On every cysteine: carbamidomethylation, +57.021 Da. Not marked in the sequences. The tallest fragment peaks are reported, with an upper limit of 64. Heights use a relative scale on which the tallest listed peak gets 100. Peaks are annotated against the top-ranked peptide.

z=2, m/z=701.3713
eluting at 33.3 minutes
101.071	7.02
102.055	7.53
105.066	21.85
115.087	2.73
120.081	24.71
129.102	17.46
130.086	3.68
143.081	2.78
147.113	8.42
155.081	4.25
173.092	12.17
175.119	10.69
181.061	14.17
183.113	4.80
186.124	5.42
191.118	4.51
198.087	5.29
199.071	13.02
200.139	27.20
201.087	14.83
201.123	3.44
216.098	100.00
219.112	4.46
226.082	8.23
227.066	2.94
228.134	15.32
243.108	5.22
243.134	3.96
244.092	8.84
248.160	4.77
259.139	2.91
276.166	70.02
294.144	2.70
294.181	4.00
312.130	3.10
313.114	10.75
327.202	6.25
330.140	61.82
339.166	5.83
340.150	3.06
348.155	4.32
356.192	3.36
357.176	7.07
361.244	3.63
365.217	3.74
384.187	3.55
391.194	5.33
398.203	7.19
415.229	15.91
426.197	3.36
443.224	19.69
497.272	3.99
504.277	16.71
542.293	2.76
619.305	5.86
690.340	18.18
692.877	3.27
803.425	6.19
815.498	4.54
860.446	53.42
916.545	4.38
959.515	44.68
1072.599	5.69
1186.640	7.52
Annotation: 175.12 y_1, 276.17 y_2, 391.19 y_3, 504.28 y_4, 619.31 y_5, 690.34 y_6, 803.43 y_7, 860.45 y_8, 959.52 y_9, 1072.60 y_10, 1186.64 y_11, 216.10 b_2, 330.14 b_3, 443.22 b_4, 542.29 b_5, 259.14 y_2-NH3, 198.09 b_2-H2O, 199.07 b_2-NH3, 312.13 b_3-H2O, 313.11 b_3-NH3, 426.20 b_4-NH3, 415.23 a_4, 200.14 internal-NI-CO, 228.13 internal-NI, 243.11 internal-QN, 327.20 internal-NIV, 356.19 internal-QNI, 357.18 internal-GIAD, 101.07 immonium Q
Top hit: SQNIVGIADIDTR
Conf.: 99%
Other possibilities: -
Modified residues: none
Chemical formula: C58H100N18O22
Calculated monoisotopic mass: 1400.7260 Da
Precursor error: +1.5 ppm
Bond coverage: 11 of 12
Measured neutral mass: 1400.728 Da
Residues whose order the peaks leave open: S1-Q2

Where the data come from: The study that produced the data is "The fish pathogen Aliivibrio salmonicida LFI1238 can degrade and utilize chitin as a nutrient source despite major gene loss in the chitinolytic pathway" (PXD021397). Derived from Aliivibrio salmonicida LFI1238. Experimental condition: strain: LFI1238; medium: minimal medium with 1% beta-chitin as sole carbon source; time: mid-exponential phase. The proteins had been digested by trypsin. Spectra were recorded on Q Exactive using HCD fragmentation.